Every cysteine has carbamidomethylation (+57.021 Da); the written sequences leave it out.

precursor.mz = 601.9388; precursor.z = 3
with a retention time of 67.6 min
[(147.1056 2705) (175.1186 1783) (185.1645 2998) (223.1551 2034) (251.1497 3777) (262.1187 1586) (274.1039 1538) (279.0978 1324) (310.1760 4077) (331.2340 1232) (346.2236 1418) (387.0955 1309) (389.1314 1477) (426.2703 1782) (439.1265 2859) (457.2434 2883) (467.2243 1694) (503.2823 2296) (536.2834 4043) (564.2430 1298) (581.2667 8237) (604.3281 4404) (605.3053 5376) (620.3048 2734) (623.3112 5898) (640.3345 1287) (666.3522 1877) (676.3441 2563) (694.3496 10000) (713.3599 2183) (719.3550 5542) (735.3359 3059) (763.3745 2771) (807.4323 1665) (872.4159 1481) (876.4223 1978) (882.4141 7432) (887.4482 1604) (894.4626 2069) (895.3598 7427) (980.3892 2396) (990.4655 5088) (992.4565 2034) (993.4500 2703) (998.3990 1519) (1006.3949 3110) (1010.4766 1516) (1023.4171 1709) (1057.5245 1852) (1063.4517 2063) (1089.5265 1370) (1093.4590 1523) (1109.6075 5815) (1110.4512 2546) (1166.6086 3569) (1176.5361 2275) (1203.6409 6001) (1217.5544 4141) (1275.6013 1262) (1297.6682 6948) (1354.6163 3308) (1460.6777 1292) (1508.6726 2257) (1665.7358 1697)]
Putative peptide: HLLGDSASQCDYFYK (99%)
Mods: only the fixed ones
Elemental formula: C80H114N20O26S
Calculated mass: 1802.7934 Da
Intensity explained: 37%
Backbone bonds with an ion: 10 of 14
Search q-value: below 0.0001
Neutral mass: 1802.795 Da
Marked peaks:
223.1551	a2
251.1497	b2
274.1039	int DSA
310.1760	y2
346.2236	b3-H2O
439.1265	int CDY
457.2434	y3
536.2834	b5
605.3053	b6-H2O
620.3048	y4
623.3112	b6
666.3522	a7
676.3441	b7-H2O
694.3496	b7
735.3359	y5
763.3745	b8-H2O
895.3598	y6
1006.3949	y7-NH3
1023.4171	y7
1110.4512	y8
Probably co-isolated: KPTVKPELTDMGVQYDTGDLAK [z=4] - y3 331.2340, b4 426.2703, y5 503.2823, y6 604.3281, y7 719.3550, y8 882.4141, y9 1010.4766

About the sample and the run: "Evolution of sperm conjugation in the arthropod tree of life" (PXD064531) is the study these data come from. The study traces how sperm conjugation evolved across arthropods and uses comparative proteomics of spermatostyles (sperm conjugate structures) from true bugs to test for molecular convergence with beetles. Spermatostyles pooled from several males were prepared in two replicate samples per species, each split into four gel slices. The protease used was trypsin. The instrument in this experiment was Orbitrap Fusion Lumos.